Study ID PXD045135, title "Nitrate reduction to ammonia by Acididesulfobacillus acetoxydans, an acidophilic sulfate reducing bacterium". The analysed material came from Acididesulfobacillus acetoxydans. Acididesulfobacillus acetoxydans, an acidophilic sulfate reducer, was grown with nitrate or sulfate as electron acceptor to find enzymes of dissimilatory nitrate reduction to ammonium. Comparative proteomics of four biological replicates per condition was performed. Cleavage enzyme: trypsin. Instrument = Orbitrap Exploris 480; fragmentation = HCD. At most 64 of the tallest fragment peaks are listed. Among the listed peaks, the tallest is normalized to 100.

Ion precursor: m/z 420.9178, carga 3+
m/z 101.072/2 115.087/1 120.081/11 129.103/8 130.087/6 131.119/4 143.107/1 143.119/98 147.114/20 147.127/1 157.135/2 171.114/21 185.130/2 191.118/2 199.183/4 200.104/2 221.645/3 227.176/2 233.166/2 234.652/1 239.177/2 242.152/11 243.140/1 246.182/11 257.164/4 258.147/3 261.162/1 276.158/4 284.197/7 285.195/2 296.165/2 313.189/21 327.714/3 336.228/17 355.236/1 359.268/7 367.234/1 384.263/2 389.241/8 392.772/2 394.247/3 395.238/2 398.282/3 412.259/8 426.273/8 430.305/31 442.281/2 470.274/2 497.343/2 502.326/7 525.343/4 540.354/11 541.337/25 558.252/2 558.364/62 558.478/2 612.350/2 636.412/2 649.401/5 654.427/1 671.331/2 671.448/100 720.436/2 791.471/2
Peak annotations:
y1 +K: 147.114
y2 +E: 276.158
y3 +L: 389.241
y4 +I: 502.326
y5 +F: 649.401
y6 +A: 720.436
y7 +A: 791.471
b5: 470.274
b7 +AA: 612.350
y1-H2O: 129.103
y1-NH3: 130.087
y2-H2O: 258.147
a5: 442.281
immonium F: 120.081
Peptide: GNKGIAAFILEK
ID confidence: high
Other possibilities: none
Calculated mass: 1259.7238 Da; Precursor mass error: +6.2 ppm; Matched intensity: 14%; Backbone bonds with an ion: 7 of 11; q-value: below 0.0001; Source protein: Acyl-CoA dehydrogenase (DEACI_1119, A0A8S0XAY4); Measured neutral mass: 1259.732 Da
Probable second peptide in the scan: GLIQALVK (2+), giving b2 171.114, y2 246.182, b3 284.197, y3 359.268, b4 412.259, y4 430.305, y5 558.364, y6 671.448